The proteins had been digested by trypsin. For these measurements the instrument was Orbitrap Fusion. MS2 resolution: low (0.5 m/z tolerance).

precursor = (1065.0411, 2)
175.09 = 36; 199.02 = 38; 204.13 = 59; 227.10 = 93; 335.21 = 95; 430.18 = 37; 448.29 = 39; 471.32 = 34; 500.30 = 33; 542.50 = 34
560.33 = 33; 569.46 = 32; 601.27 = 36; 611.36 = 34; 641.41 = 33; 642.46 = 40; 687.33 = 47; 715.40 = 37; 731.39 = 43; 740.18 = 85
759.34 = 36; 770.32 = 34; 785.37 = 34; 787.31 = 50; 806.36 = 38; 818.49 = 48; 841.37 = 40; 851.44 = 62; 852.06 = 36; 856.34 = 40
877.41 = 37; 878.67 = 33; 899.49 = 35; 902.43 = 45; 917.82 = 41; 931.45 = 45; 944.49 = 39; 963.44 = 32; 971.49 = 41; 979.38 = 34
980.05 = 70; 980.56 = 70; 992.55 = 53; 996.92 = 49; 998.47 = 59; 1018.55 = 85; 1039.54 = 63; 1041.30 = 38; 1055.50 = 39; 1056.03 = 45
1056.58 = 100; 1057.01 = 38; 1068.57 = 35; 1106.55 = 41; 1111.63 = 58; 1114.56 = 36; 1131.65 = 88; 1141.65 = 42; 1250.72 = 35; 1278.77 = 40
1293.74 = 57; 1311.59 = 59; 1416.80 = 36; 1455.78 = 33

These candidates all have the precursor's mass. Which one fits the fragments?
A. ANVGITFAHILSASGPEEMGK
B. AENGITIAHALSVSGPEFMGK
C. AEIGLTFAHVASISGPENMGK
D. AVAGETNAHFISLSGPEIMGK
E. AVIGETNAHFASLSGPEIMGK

AVAGETNAHFISLSGPEIMGK, labeled D. The b and y ions that match come to 6 for A, 7 for B, 5 for C, 18 for D and 14 for E.

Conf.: secure
Matched peaks:
y2+ 204.13
y3+ 335.21
y4+ 448.29
y7+ 731.39
y8+ 818.49
b9+ 851.44
y9+ 931.45
y18++ 944.49
y19++ 980.05
b10+ 998.47
y10+ 1018.55
p-H2O++ 1056.03
b11+ 1111.63
y11+ 1131.65
y12+ 1278.77
b15+ 1455.78